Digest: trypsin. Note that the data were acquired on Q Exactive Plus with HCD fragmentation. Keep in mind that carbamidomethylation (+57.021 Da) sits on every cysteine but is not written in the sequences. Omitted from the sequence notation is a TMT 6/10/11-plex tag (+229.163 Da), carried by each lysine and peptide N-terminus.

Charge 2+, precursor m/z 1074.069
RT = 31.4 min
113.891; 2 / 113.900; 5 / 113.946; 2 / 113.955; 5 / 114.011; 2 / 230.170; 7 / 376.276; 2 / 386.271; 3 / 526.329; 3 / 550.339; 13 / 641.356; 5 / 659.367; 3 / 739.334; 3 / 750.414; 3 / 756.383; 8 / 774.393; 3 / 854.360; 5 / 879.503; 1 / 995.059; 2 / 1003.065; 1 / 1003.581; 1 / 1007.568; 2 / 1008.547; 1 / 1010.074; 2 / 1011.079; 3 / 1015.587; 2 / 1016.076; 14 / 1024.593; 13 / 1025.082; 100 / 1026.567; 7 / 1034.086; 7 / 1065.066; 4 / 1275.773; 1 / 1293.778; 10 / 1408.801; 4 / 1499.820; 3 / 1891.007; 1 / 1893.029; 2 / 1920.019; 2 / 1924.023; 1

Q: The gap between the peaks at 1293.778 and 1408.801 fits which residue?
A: That is a gap of 115.023, so it matches aspartate (D) (residue mass 115.027).

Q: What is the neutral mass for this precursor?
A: Computed: 2146.123 Da. Method: (m/z − 1.00728) × 2.

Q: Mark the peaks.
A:
p-H3PO4++: 1025.082
y3: 550.339
y8: 1293.778
b5-H3PO4: 756.383
cleaved tag: 230.170
b4-H3PO4: 641.356
b5: 854.360
y9: 1408.801
p-H2O++: 1065.066
b10-H3PO4: 1499.820
b3-H3PO4: 526.329
b10-H3PO4++: 750.414
b1: 386.271
b4: 739.334
y1: 376.276
y8-H2O: 1275.773
y6: 879.503

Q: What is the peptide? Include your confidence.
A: RAS[Phospho]DDGKLTDSSK
Assignment confidence: near certain, 99%